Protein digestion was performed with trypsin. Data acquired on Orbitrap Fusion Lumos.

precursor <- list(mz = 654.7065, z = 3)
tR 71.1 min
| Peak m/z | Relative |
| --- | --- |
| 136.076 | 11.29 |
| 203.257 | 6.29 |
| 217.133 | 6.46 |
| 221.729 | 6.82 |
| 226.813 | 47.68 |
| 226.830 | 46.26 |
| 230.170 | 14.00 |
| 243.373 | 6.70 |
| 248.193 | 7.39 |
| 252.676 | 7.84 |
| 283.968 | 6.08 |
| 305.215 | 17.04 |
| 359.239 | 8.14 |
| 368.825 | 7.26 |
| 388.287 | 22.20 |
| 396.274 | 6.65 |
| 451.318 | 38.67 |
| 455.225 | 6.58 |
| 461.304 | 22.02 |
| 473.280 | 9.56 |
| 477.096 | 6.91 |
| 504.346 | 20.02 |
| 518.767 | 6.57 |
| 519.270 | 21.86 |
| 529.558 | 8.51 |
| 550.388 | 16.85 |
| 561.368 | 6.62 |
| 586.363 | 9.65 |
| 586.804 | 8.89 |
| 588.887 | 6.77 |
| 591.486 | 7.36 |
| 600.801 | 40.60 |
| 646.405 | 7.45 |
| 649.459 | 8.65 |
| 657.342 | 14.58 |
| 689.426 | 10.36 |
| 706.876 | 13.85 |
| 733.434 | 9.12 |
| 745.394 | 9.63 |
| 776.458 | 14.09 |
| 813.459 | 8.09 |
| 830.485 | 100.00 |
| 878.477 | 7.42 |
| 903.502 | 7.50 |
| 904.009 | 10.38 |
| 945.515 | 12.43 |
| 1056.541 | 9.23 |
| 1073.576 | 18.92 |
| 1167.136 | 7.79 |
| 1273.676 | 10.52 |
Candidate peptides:
- AK(+304.21)GQSLQDPFLNALR 99%
Chemical formula: C81[13C]7H145N23[15N]2O25 | Calculated mass: 1961.1019 Da | Error: -2.2 ppm | Intensity explained: 36% | Bond coverage: 11 of 14 | Neutral mass: 1961.098 Da | Order not shown by the fragments: A1-K2, A13-R15
Fragment assignments:
- 359.239: y3
- 473.280: y4
- 586.363: y5
- 733.434: y6
- 830.485: y7
- 945.515: y8
- 1073.576: y9
- 1273.676: y11
- 504.346: b2
- 252.676: b2^2+
- 561.368: b3
- 689.426: b4
- 776.458: b5
- 813.459: y7-17
- 1056.541: y9-17
- 305.215: cleaved tag